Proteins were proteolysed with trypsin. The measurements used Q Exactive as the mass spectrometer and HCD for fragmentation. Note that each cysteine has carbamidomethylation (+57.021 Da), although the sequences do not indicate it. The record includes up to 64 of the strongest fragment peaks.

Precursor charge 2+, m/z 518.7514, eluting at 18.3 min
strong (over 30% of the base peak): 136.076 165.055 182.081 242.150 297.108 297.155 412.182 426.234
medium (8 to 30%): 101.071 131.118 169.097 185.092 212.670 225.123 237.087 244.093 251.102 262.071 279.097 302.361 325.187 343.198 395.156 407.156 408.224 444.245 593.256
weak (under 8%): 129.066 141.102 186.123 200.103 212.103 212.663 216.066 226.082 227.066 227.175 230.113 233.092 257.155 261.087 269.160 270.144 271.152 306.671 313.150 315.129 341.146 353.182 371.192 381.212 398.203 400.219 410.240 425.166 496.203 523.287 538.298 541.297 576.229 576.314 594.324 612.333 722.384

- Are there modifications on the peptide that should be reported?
  No, nothing to report.

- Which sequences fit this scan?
  LQTTPAQDY
Confidence in the match: secure, 99%

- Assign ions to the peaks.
  101.071: imm Q
136.076: imm Y
141.102: PA-CO internal
169.097: PA internal
182.081: y1
200.103: AQ internal
212.103: QT-H2O internal
225.123: b2-NH3
230.113: QT internal
242.150: b2
244.093: QD internal
270.144: TPA internal
279.097: y2-H2O
297.108: y2
297.155: PAQ internal
315.129: AQD internal
325.187: b3-H2O
343.198: b3
371.192: TTPA internal
398.203: TPAQ internal
407.156: y3-H2O
412.182: PAQD internal
425.166: y3
426.234: b4-H2O
444.245: b4
496.203: y4
523.287: b5-H2O
541.297: b5
576.229: y5-NH3
593.256: y5
594.324: b6-H2O
612.333: b6
722.384: b7-H2O

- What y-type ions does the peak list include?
  y1, y2, y3, y4 and y5.

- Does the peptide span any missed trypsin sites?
  No.

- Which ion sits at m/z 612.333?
  The identity of the m/z 612.333 peak is b6: the first 6 residues (LQTTPA), charge 1+.